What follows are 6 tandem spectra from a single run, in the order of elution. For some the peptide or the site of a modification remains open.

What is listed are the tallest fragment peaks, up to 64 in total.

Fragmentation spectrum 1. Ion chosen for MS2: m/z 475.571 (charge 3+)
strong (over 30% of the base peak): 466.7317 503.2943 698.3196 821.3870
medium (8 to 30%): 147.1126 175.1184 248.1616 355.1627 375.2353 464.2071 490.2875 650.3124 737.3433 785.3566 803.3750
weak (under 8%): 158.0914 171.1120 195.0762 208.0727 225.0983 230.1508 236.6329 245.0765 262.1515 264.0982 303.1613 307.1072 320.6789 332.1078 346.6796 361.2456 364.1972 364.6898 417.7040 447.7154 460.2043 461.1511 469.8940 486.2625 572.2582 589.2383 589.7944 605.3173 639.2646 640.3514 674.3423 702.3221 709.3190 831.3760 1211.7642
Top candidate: RPQSNDSHQLSR - 99%
Labelled peaks: y1-NH3 (158.0914) | y1 (175.1184) | y2 (262.1515) | y5 2+ (320.6789) | y6 2+ (364.1972) | y3 (375.2353) | precursor-NH3 3+ (469.8940) | y4-NH3 (486.2625) | y4 (503.2943) | y5 (640.3514) | b6 (698.3196) | b7 (785.3566)

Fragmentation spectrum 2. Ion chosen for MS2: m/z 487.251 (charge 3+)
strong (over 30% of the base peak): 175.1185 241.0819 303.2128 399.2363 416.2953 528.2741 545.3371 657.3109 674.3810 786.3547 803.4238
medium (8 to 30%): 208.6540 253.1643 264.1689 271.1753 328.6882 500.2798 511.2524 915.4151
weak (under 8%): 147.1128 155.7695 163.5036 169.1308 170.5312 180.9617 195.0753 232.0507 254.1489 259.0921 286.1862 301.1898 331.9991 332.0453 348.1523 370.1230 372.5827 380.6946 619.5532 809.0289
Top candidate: K[Methyl]QQEEEEELKR - 90%
Labelled peaks: y1 (175.1185) | y3 2+ (208.6540) | internal EE-H2O (241.0819) | b2-H2O (253.1643) | b2-NH3 (254.1489) | internal EE (259.0921) | y4-H2O 2+ (264.1689) | b2 (271.1753) | y2-NH3 (286.1862) | y2 (303.2128) | y5-H2O 2+ (328.6882) | b3 (399.2363) | y3 (416.2953) | a4 (500.2798) | b4-NH3 (511.2524) | b4 (528.2741) | y4 (545.3371) | b5 (657.3109) | y5 (674.3810) | b6 (786.3547) | y6 (803.4238) | b7 (915.4151)

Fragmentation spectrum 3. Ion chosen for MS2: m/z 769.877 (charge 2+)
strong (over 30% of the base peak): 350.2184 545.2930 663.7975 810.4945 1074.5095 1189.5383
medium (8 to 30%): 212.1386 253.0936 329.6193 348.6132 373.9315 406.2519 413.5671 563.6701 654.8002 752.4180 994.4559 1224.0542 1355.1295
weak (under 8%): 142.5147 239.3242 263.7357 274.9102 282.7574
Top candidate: VIHN[Deamidated]GGEGQTPATEK - 90%
Labelled peaks: internal HN[Deamidated] (253.0936) | b3 (350.2184) | y5 (545.2930) | y13-H2O 2+ (654.8002) | y13 2+ (663.7975) | b10 (994.4559) | y11 (1074.5095) | y12 (1189.5383)

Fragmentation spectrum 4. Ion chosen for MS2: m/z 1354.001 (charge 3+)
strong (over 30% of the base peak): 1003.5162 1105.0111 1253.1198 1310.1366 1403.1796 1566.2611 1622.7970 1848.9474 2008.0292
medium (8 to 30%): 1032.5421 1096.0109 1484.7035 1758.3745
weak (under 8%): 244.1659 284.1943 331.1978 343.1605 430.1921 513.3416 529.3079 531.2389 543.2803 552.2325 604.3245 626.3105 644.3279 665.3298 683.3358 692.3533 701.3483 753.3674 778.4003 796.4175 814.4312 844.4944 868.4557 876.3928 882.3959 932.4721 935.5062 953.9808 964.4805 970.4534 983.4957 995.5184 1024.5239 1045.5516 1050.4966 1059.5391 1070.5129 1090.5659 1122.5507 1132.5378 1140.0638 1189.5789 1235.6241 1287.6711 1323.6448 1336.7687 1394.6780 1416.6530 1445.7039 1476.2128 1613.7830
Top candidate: GLIDGSTGILYYWNPETNVTQYERPSAPPPHSATTPK selected as M+2 - 99%
Labelled peaks: y2 (244.1659) | b3 (284.1943) | b6 (543.2803) | y6 (604.3245) | b7-H2O (626.3105) | b7 (644.3279) | b8-H2O (683.3358) | b8 (701.3483) | y15-NH3 2+ (778.4003) | b9-H2O (796.4175) | b9 (814.4312) | y16 2+ (868.4557) | y17 2+ (932.4721) | y9 (935.5062) | y10 (1032.5421) | b11 (1090.5659) | y21 2+ (1140.0638) | b12-H2O (1235.6241) | y23 2+ (1253.1198) | y13 (1287.6711) | y24 2+ (1310.1366) | y25-NH3 2+ (1394.6780) | y25 2+ (1403.1796) | y26-NH3 2+ (1476.2128) | y26 2+ (1484.7035) | y27 2+ (1566.2611) | y28-H2O 2+ (1613.7830) | y28 2+ (1622.7970) | y31 2+ (1758.3745)

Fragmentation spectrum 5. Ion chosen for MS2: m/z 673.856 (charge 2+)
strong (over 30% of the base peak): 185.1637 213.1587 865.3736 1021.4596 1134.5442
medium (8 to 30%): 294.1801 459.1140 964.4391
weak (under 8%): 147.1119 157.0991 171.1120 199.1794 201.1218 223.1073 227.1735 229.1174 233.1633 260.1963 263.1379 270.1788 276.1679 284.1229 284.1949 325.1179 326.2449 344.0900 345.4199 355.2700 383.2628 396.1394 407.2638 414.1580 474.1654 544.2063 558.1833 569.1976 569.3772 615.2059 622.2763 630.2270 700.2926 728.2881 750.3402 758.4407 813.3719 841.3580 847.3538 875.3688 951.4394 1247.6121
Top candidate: VLLGVDD[Dehydrated]MDIFK - 25%; else VILGVDD[Dehydrated]MDIFK - 25%; else VLLGVDDMD[Dehydrated]IFK - 25%; else VLLGVD[Dehydrated]DMDIFK - 5%
Labelled peaks (first sequence): y1 (147.1119) | internal LG (171.1120) | a2 (185.1637) | internal LL-CO (199.1794) | internal DI-CO (201.1218) | b2 (213.1587) | internal LL (227.1735) | internal DI (229.1174) | internal LGV (270.1788) | y2-H2O (276.1679) | internal LLG (284.1949) | y2 (294.1801) | b3 (326.2449) | internal DD[Dehydrated]M (344.0900) | a4 (355.2700) | b4 (383.2628) | y3 (407.2638) | internal DD[Dehydrated]MD (459.1140) | y6 (750.3402) | y7-H2O (847.3538) | y7 (865.3736) | y8 (964.4391) | y9 (1021.4596) | y10 (1134.5442)

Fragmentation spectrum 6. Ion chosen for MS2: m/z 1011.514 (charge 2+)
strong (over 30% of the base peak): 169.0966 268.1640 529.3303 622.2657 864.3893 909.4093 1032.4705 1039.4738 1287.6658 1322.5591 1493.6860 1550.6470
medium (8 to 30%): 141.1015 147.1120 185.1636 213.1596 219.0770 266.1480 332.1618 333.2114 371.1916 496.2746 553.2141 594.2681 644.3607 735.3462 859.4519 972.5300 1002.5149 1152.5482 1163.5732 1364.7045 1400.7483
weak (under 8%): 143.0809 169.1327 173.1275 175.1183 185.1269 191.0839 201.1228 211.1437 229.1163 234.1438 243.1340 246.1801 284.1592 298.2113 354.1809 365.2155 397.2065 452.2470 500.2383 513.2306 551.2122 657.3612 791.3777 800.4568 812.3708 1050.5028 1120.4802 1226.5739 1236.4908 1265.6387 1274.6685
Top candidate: ELME[Dehydrated]HLESVLTNDPVSVK - 75%; else E[Dehydrated]LMEHLESVLTNDPVSVK - 10%
Labelled peaks (first sequence): y1 (147.1120) | internal VL-CO (185.1636) | internal VL (213.1596) | b2 (243.1340) | y2 (246.1801) | internal PVS-H2O (266.1480) | internal PVS (284.1592) | y3 (333.2114) | y5 (529.3303) | a5 (594.2681) | b5 (622.2657) | y6 (644.3607) | b6 (735.3462) | y8 (859.4519) | b7 (864.3893) | y9 (972.5300) | precursor-H2O 2+ (1002.5149) | b9-H2O (1032.4705) | b9 (1050.5028) | b10 (1163.5732) | y12 (1287.6658) | y13 (1400.7483) | b13 (1493.6860)

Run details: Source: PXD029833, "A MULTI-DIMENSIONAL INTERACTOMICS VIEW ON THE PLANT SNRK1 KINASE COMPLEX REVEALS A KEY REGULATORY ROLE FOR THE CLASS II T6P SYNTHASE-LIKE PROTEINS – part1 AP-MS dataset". organism=Arabidopsis thaliana. The sample was digested using trypsin.